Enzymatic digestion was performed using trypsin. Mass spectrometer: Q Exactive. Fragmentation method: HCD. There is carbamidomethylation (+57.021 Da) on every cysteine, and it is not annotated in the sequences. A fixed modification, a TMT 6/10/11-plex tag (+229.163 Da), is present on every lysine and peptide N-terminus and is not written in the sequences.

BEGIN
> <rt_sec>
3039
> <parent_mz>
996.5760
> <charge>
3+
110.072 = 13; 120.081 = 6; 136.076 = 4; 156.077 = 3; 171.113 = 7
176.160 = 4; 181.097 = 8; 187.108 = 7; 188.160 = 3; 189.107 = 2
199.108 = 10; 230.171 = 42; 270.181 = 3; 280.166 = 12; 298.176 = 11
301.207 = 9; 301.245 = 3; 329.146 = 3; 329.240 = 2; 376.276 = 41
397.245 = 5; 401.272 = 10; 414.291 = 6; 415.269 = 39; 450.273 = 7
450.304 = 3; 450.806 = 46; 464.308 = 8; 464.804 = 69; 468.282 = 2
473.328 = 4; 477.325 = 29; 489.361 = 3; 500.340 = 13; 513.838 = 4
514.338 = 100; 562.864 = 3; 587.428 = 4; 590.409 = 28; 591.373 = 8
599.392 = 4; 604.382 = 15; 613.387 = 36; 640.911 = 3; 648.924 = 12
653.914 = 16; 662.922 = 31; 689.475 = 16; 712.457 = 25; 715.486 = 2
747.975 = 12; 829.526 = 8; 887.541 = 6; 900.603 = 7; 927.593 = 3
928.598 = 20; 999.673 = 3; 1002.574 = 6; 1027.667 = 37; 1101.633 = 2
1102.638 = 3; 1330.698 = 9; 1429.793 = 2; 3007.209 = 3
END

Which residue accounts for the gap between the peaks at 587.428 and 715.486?
A residue mass of 128.059, that of glutamine (Q), matches the observed gap of 128.058.

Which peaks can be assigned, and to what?
376.276 [y1] | 477.325 [y2] | 590.409 [y3] | 689.475 [y4] | 587.428 [b1] | 715.486 [b2] | 829.526 [b3] | 415.269 [b3^2+] | 928.598 [b4] | 464.804 [b4^2+] | 1027.667 [b5] | 514.338 [b5^2+] | 562.864 [b6^2+] | 613.387 [b7^2+] | 662.922 [b8^2+] | 712.457 [b9^2+] | 747.975 [b10^2+] | 887.541 [y6-CH4SO] | 1002.574 [y7-CH4SO] | 1101.633 [y8-CH4SO] | 1330.698 [y11-CH4SO] | 604.382 [b7-H2O^2+] | 653.914 [b8-H2O^2+] | 900.603 [a4] | 999.673 [a5] | 171.113 [int. VA] | 181.097 [int. PT-H2O] | 199.108 [int. PT] | 270.181 [int. VVA] | 280.166 [int. VPT-H2O] | 298.176 [int. VPT] | 329.146 [int. VGGD] | 397.245 [int. VVPT] | 468.282 [int. PTVVA] | 230.171 [whole tag] | 1102.638 [y8-CH4SO isotope]

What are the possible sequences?
KQNVVPTVVAVGGDVDM[Oxidation]DVLTK
Posterior probability: 99%

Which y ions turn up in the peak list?
y1, y2, y3 and y4.

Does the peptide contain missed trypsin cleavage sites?
1, on the C-terminal side of K1.

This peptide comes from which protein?
Collagen alpha-2(VI) chain (Col6a2, Q02788), residues 981 to 1002.

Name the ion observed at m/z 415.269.
Peak m/z 415.269 -> b3^2+: the first 3 residues (KQN), charge 2+.